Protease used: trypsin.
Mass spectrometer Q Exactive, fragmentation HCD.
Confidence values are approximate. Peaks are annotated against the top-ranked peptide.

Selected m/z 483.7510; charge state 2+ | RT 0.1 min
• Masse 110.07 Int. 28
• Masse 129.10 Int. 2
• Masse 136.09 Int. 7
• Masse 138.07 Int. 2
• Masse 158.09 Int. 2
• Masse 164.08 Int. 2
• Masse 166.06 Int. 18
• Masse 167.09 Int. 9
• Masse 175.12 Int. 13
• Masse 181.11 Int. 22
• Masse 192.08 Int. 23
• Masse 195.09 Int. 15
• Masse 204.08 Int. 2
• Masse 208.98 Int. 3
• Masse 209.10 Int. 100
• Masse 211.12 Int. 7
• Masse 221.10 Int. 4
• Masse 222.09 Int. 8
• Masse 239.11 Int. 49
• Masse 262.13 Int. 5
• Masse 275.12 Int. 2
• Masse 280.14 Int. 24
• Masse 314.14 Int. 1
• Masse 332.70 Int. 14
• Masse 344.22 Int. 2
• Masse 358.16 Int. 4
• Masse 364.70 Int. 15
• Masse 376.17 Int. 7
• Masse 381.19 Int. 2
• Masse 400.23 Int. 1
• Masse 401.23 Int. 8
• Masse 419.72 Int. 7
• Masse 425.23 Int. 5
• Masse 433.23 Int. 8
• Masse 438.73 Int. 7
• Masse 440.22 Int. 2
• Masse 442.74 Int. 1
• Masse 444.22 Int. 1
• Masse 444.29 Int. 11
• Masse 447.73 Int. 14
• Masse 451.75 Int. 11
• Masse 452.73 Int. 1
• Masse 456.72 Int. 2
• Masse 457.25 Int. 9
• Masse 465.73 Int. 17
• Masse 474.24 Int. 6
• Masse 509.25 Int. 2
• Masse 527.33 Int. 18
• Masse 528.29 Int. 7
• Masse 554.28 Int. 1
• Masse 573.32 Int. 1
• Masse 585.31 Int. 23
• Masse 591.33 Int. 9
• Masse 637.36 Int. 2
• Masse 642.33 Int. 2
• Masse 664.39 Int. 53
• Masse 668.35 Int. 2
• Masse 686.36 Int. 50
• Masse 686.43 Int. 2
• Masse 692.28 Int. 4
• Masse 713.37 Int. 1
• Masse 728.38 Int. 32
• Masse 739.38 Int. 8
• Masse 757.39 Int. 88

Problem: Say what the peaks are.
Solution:
ion	m/z
immonium H	110.07
y1-NH3	158.09
y1	175.12
a2	211.12
b2-H2O	221.10
b2	239.11
y6-CH4SO 2+	332.70
b3-H2O	358.16
y6 2+	364.70
b3	376.17
y7-CH4SO 2+	401.23
y7 2+	433.23
y4	444.29
precursor-CH4SO 2+	451.75
y5-CH4SO	527.33
y5	591.33
y6-CH4SO	664.39
y6	728.38

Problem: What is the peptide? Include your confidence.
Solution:
- THHM(+15.99)GVIR (95%)

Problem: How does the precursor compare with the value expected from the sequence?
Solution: The expected m/z is 483.7505, making the error +1.0 ppm.

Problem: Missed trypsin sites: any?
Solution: None.